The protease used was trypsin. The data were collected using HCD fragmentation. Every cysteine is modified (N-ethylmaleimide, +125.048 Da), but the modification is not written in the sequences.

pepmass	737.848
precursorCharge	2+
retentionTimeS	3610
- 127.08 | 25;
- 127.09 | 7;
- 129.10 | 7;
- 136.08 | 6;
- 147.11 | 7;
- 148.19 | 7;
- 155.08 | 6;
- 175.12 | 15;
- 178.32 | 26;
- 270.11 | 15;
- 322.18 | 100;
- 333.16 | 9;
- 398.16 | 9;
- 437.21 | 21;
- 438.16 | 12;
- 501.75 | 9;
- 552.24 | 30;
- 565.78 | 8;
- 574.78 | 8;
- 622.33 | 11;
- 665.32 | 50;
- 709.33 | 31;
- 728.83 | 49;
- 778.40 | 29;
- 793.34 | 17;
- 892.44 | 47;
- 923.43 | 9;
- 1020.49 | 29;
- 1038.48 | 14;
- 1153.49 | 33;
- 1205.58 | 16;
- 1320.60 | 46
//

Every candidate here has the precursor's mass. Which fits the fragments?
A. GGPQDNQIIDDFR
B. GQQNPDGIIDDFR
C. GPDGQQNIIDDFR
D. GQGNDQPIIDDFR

C
b and y ions matched to peaks: 10 for A, 9 for B, 16 for C and 9 for D.

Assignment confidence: 0.99
Fragment annotation: 127.08 (a2), 155.08 (b2), 175.12 (y1), 270.11 (b3), 322.18 (y2), 437.21 (y3), 438.16 (b5-NH3), 501.75 (y8-H2O 2+), 552.24 (y4), 565.78 (y9-H2O 2+), 574.78 (y9 2+), 665.32 (y5), 709.33 (y12 2+), 728.83 (parent-H2O 2+), 778.40 (y6), 793.34 (b8-NH3), 892.44 (y7), 1020.49 (y8), 1038.48 (b10), 1153.49 (b11), 1205.58 (y10), 1320.60 (y11)